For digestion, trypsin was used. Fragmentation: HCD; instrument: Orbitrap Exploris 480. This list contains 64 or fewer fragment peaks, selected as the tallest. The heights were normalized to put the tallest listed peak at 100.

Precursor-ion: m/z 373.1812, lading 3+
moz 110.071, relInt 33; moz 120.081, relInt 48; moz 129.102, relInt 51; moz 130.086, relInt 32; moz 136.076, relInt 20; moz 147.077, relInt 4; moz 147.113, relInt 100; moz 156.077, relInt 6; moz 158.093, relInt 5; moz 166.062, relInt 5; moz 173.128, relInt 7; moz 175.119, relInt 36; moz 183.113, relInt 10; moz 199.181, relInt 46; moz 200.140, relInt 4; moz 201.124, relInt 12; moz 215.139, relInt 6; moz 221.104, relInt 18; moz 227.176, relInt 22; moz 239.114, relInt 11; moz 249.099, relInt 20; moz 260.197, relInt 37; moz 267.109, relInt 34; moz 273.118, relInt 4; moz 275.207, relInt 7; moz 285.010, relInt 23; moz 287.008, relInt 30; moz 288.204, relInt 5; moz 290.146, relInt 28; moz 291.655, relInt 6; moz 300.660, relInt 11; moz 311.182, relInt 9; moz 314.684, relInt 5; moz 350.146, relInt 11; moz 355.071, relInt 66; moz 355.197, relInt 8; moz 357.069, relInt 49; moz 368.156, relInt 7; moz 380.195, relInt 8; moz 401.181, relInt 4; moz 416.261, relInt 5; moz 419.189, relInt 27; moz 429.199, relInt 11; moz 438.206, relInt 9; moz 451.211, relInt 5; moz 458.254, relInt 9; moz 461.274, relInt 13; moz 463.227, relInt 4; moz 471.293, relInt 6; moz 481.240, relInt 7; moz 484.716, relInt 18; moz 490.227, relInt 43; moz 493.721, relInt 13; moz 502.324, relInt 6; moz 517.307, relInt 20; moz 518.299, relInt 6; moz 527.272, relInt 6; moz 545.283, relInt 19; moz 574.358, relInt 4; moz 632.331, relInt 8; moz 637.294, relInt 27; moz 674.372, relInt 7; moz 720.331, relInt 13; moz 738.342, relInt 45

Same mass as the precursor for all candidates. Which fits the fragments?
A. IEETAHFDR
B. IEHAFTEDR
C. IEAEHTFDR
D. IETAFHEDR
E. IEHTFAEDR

IEHTFAEDR, labeled E. Matches among the b and y ions: 3 for A, 6 for B, 3 for C, 4 for D and 9 for E.

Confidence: very strong, 99%
What each peak is:
m/z 110.071: immonium H
m/z 120.081: immonium F
m/z 158.093: y1-17
m/z 175.119: y1
m/z 215.139: a2
m/z 273.118: y2-17
m/z 290.146: y2
m/z 350.146: EHT-18 internal
m/z 368.156: EHT internal
m/z 380.195: b3
m/z 401.181: y3-18
m/z 419.189: y3
m/z 429.199: y7-18^2+
m/z 438.206: y7^2+
m/z 463.227: b4-18
m/z 481.240: b4
m/z 490.227: y4
m/z 493.721: y8-18^2+
m/z 637.294: y5
m/z 720.331: y6-18
m/z 738.342: y6